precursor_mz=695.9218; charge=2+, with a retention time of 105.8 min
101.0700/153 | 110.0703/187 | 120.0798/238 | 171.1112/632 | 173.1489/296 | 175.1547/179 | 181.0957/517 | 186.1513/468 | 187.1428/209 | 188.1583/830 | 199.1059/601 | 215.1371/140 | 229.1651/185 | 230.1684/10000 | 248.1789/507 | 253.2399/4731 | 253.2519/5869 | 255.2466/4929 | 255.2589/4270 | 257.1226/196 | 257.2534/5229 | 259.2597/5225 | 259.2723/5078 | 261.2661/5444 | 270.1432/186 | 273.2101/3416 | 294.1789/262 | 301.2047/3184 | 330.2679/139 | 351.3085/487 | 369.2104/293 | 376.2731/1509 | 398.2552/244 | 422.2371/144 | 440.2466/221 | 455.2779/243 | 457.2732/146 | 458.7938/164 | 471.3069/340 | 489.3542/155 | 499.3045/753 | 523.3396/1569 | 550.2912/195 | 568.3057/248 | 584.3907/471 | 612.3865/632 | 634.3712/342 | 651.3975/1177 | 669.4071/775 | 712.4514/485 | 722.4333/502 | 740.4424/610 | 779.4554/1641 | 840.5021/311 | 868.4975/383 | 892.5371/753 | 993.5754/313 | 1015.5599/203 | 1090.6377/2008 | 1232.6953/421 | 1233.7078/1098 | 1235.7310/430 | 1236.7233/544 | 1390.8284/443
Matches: {"[TMT6plex]-APTLGAQFK[TMT6plex]": "firm, 99%"}
Molecular formula: C59[13C]8H109N13[15N]2O16
Monoisotopic mass: 1389.8386 Da
Precursor mass error: -6.8 ppm
Backbone bonds with an ion: 8 of 8
Protein match: Myosin VII (MGAL_10B076755, A0A8B6H951)
Protein positions: 612-620
Taxon: Mytilus galloprovincialis
Precursor neutral mass: 1389.829 Da
Fragment assignments: {"101.0700": "imm(Q)", "120.0798": "imm(F)", "230.1684": "cleaved tag", "257.1226": "int GAQ", "273.2101": "a1", "301.2047": "b1", "369.2104": "int PTLG", "376.2731": "y1", "398.2552": "b2", "440.2466": "int PTLGA", "471.3069": "a3", "499.3045": "b3", "523.3396": "y2", "568.3057": "int PTLGAQ", "584.3907": "a4", "612.3865": "b4", "634.3712": "y3-NH3", "651.3975": "y3", "669.4071": "b5", "712.4514": "a6", "722.4333": "y4", "740.4424": "b6", "779.4554": "y5", "840.5021": "a7", "868.4975": "b7", "892.5371": "y6", "993.5754": "y7", "1015.5599": "b8", "1090.6377": "y8", "1390.8284": "precursor"}

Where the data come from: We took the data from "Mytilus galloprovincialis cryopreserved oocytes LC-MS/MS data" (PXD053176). The sample analysed here came from Mytilus galloprovincialis. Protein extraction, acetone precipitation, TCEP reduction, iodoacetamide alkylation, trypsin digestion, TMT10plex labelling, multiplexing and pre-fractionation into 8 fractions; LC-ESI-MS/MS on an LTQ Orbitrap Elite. Peptides were produced with trypsin as the protease. Instrument | LTQ Orbitrap Elite.